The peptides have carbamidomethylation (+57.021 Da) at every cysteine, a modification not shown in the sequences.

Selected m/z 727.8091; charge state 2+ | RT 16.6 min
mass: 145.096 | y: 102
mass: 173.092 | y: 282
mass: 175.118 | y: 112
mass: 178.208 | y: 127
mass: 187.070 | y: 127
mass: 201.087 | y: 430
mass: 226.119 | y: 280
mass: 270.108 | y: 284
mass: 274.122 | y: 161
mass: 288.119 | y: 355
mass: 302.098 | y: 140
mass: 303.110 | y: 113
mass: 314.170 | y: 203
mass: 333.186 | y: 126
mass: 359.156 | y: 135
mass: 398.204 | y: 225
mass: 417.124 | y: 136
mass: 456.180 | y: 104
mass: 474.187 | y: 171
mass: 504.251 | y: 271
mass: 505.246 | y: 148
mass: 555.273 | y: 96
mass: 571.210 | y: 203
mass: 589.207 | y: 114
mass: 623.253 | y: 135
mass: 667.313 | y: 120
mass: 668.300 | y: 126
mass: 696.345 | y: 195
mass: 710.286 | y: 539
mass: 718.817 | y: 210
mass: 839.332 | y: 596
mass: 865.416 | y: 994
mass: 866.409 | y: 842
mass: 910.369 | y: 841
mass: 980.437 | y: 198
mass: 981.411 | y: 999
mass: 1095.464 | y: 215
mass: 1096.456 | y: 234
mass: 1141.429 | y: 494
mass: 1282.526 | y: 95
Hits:
#1 ATDADDPTYGN[Deamidated]SAR: 90%
Molecular formula: C58H87N17O27
Calculated mass: 1453.5957 Da
Matched intensity: 45%
Bonds covered: 9 of 13
Order taken from the database: A1-T2, P7-T8, G10-N11, S12-A13
Explained peaks:
mass: 145.096 | y: 102 | label: a2+
mass: 173.092 | y: 282 | label: b2+
mass: 175.118 | y: 112 | label: y1+
mass: 178.208 | y: 127 | label: none
mass: 187.070 | y: 127 | label: DA internal
mass: 201.087 | y: 430 | label: none
mass: 226.119 | y: 280 | label: none
mass: 270.108 | y: 284 | label: b3-H2O+
mass: 274.122 | y: 161 | label: none
mass: 288.119 | y: 355 | label: b3+
mass: 302.098 | y: 140 | label: DAD internal
mass: 303.110 | y: 113 | label: none
mass: 314.170 | y: 203 | label: none
mass: 333.186 | y: 126 | label: y3+
mass: 359.156 | y: 135 | label: b4+
mass: 398.204 | y: 225 | label: none
mass: 417.124 | y: 136 | label: DADD internal
mass: 456.180 | y: 104 | label: b5-H2O+
mass: 474.187 | y: 171 | label: b5+
mass: 504.251 | y: 271 | label: none
mass: 505.246 | y: 148 | label: y5+
mass: 555.273 | y: 96 | label: none
mass: 571.210 | y: 203 | label: b6-H2O+
mass: 589.207 | y: 114 | label: b6+
mass: 623.253 | y: 135 | label: none
mass: 667.313 | y: 120 | label: none
mass: 668.300 | y: 126 | label: y6+
mass: 696.345 | y: 195 | label: none
mass: 710.286 | y: 539 | label: none
mass: 718.817 | y: 210 | label: parent-H2O++
mass: 839.332 | y: 596 | label: none
mass: 865.416 | y: 994 | label: none
mass: 866.409 | y: 842 | label: y8+
mass: 910.369 | y: 841 | label: none
mass: 980.437 | y: 198 | label: none
mass: 981.411 | y: 999 | label: y9+
mass: 1095.464 | y: 215 | label: none
mass: 1096.456 | y: 234 | label: y10+
mass: 1141.429 | y: 494 | label: none
mass: 1282.526 | y: 95 | label: y12+

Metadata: The sample: run type: standard; material: synthetic tryptic peptide pool. MS/MS on Orbitrap Fusion ETD, fragmentation by HCD. No biological sample was used; the peptides were synthesised.